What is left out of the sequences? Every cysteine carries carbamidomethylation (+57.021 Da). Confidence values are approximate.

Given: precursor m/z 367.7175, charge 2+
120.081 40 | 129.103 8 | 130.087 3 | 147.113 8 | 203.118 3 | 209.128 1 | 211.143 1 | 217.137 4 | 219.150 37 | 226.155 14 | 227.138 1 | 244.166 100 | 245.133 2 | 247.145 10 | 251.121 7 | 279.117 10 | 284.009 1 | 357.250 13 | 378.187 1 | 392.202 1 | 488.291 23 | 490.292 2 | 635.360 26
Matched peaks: y1 147.11, y2 244.17, y3 357.25, y4 488.29, y5 635.36, b2 247.15, b3 378.19, y1-H2O 129.10, y1-NH3 130.09, y2-H2O 226.16, y2-NH3 227.14, a2 219.15, internal-LP 211.14, internal-ML-CO 217.14, internal-ML 245.13, internal-FM-CO 251.12, internal-FM 279.12, internal-FML 392.20, imm(F) 120.08
Matches:
* VFMLPK 99%
Source protein: P3 protein (SLC10A3, P09131)
Measured neutral mass: 733.420 Da
Residues the ladder does not order: none

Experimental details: Sample origin: Homo sapiens. The enzyme used for digestion was trypsin. Fragmentation mode: HCD.